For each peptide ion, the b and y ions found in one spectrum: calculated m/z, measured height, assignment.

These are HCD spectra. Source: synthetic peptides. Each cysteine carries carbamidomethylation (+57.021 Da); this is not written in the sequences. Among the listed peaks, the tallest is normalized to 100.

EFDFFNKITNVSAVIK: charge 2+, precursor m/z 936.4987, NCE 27
147.11/39 y1+
260.20/85 y2+
277.12/9 b2+
359.27/30 y3+
392.15/36 b3+
430.30/18 y4+
517.33/44 y5+
539.21/32 b4+
593.86/8 y11++
616.40/11 y6+
628.80/13 b10++
667.40/18 y12++
678.34/24 b11++
686.28/21 b5+
721.85/17 b12++
730.45/22 y7+
740.93/84 y13++
757.37/19 b13++
798.44/50 y14++
800.33/15 b6+
806.90/25 b14++
831.49/100 y8+
863.45/5 b15++
871.98/25 y15++
944.58/98 y9+
1041.50/43 b8+
1072.67/42 y10+
1142.55/15 b9+
1186.72/63 y11+
1256.59/9 b10+
1333.78/41 y12+
1355.66/14 b11+
1442.70/5 b12+
1480.85/4 y13+
1513.73/21 b13+
1612.80/28 b14+
1725.88/9 b15+

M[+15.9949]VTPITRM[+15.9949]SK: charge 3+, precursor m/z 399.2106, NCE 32
147.11/15 y1+
234.14/4 y2+
247.11/9 b2+
319.67/9 y5++
348.16/3 b3+
376.21/13 y6++
424.74/100 y7++
475.26/31 y8++
524.79/1 y9++
537.28/4 y4+
558.30/3 b5+
638.33/32 y5+
751.41/19 y6+
848.47/16 y7+

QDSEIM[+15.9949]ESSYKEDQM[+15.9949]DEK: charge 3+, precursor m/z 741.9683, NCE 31
147.11/18 y1+
244.09/21 b2+
276.16/36 y2+
331.12/6 b3+
391.18/9 y3+
460.17/6 b4+
519.72/11 y8++
538.22/15 y4+
601.26/7 y9++
644.77/5 y10++
666.28/15 y5+
688.29/34 y11++
752.81/45 y12++
781.30/11 y6+
826.33/100 y13++
882.87/51 y14++
910.35/24 y7+
947.39/11 y15++
990.91/34 y16++
1038.44/18 y8+
1048.42/15 y17++

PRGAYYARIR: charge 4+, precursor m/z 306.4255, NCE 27
127.58/12 b2++
144.61/1 y2++
156.09/8 b3++
175.12/13 y1+
191.61/4 b4++
222.66/1 y3++
226.81/1 y5+++
254.16/6 b2+
258.17/24 y4++
273.15/1 b5++
281.16/1 y6+++
288.20/6 y2+
304.84/1 y7+++
311.18/9 b3+
312.50/1 b8+++
339.71/100 y5++
350.19/1 b9+++
354.68/1 b6++
375.88/57 y9+++
382.22/26 b4+
421.24/47 y6++
444.30/1 y3+
456.76/5 y7++
468.25/1 b8++
485.27/14 y8++
515.34/2 y4+
524.79/1 b9++
545.28/4 b5+
678.40/1 y5+
708.35/1 b6+
779.38/1 b7+
841.47/1 y6+
969.53/1 y8+

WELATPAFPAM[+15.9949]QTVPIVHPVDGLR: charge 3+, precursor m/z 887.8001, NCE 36
175.12/9 y1+
316.13/68 b2+
328.69/1 y6++
345.22/58 y3+
397.22/5 y7++
429.21/15 b3+
446.75/1 y8++
460.25/6 y4+
500.25/4 b4+
551.82/7 y10++
601.30/1 b5+
656.37/48 y6+
789.43/1 y14++
793.43/26 y7+
824.95/1 y15++
873.47/5 y16++
892.50/10 y8+
947.01/1 y17++
1005.58/3 y9+
1031.05/1 y19++
1102.64/100 y10+
1201.71/13 y11+
1302.75/11 y12+
1430.81/5 y13+
1745.94/3 y16+

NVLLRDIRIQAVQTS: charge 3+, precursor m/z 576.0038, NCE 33
106.05/19 y1+
207.10/32 y2+
214.12/7 b2+
327.20/2 b3+
335.16/2 y3+
547.35/1 b9++
611.37/10 b10++
646.89/61 b11++
696.43/89 b12++
711.41/30 b6+
756.95/7 y13++
760.46/100 b13++
810.98/10 b14++

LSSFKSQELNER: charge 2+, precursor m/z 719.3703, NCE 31
175.12/11 y1+
201.12/8 b2+
288.16/7 b3+
304.16/3 y2+
418.20/9 y3+
435.22/4 b4+
502.26/25 y8++
531.29/13 y4+
563.32/5 b5+
575.80/19 y9++
619.31/37 y10++
650.35/6 b6+
660.33/14 y5+
662.83/41 y11++
778.41/2 b7+
788.39/19 y6+
875.42/100 y7+
907.45/3 b8+
1003.52/29 y8+
1020.54/2 b9+
1134.58/1 b10+
1150.59/8 y9+
1237.62/8 y10+
1263.62/1 b11+
1324.65/2 y11+